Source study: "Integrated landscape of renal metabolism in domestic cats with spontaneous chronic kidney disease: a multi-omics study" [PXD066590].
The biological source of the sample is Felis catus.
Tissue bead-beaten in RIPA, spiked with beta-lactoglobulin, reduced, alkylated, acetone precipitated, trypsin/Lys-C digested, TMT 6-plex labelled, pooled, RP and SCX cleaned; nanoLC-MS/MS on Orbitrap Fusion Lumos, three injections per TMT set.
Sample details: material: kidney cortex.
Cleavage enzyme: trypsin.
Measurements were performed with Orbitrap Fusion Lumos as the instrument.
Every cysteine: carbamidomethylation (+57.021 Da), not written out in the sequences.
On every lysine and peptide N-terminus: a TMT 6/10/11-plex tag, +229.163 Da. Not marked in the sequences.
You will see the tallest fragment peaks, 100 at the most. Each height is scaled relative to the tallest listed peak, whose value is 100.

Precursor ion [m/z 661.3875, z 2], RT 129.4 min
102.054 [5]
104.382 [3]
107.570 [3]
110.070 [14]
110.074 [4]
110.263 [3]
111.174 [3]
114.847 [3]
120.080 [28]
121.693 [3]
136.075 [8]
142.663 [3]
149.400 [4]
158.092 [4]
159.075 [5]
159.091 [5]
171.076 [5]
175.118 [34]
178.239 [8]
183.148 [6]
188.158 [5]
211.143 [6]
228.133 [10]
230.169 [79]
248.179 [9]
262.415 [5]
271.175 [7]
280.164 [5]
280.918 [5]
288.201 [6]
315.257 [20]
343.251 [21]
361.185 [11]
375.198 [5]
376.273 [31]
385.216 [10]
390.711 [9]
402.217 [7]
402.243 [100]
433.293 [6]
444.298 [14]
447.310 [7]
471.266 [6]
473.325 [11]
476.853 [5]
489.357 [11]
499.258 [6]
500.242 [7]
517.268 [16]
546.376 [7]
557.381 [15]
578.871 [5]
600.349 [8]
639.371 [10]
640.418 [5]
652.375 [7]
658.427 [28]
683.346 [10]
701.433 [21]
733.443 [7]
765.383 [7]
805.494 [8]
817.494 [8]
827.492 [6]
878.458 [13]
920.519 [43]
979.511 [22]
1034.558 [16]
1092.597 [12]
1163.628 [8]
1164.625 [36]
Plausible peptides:
- ITLTFN[+0.9840]NLR, 0.99
Formula: C57[13C]4H101N14[15N]O17
Calculated mass: 1320.7604 Da
Intensity explained: 59%
Bond coverage: 8 of 8
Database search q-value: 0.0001
Organism: Felis catus
Precursor neutral mass: 1320.760 Da
Order taken from the database: none
Peaks accounted for: 120.080 (Imm-F) | 158.092 (y1-NH3) | 175.118 (y1) | 228.133 (NL internal) | 230.169 (tag ion) | 271.175 (y2-NH3) | 288.201 (y2) | 315.257 (a1) | 343.251 (b1) | 385.216 (y3-NH3) | 402.243 (y3) | 444.298 (b2) | 499.258 (y4-H2O) | 500.242 (y4-NH3) | 517.268 (y4) | 557.381 (b3) | 640.418 (b4-H2O) | 652.375 (p-H2O 2+) | 658.427 (b4) | 765.383 (y6) | 805.494 (b5) | 878.458 (y7) | 920.519 (b6) | 979.511 (y8) | 1034.558 (b7)